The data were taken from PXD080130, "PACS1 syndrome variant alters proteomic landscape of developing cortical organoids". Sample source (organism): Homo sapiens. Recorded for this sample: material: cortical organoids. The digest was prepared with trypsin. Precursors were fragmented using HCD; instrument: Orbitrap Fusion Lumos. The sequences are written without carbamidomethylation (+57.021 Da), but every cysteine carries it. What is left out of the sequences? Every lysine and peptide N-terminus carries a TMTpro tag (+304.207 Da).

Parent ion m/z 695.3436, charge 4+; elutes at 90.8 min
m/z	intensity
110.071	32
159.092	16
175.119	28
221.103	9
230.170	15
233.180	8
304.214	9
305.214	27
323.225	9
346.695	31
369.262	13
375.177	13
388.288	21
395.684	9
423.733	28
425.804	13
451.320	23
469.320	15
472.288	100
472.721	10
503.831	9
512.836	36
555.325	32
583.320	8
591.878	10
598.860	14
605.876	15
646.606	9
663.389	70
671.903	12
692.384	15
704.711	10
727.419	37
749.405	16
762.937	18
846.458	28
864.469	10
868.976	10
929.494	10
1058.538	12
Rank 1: KLSSWDQAET(+79.97)PGHT(+79.97)PSLR, probability 0.99
Calculated monoisotopic mass: 2777.3436 Da
Explained intensity: 75%
Protein match: Splicing factor 3B subunit 1 (SF3B1, O75533)
Order not fixed by the main ion series: E9-T10, P11-G12, H13-T14, P15-L17
Assigned peaks:
110.071	32	H immonium
159.092	16	W immonium
175.119	28	y1
221.103	9	?
230.170	15	?
233.180	8	?
304.214	9	?
305.214	27	whole tag
323.225	9	?
346.695	31	y6-H3PO4++
369.262	13	b1++
375.177	13	?
388.288	21	?
395.684	9	y6++
423.733	28	y8-H3PO4++
425.804	13	b2++
451.320	23	?
469.320	15	b3++
472.288	100	y4
472.721	10	y8++
503.831	9	b4-H2O++
512.836	36	b4++
555.325	32	y5-H3PO4
583.320	8	?
591.878	10	?
598.860	14	?
605.876	15	b5++
646.606	9	?
663.389	70	b6++
671.903	12	?
692.384	15	y6-H3PO4
704.711	10	?
727.419	37	b7++
749.405	16	y7-H3PO4
762.937	18	b8++
846.458	28	y8-H3PO4
864.469	10	?
868.976	10	b10-H3PO4++
929.494	10	?
1058.538	12	?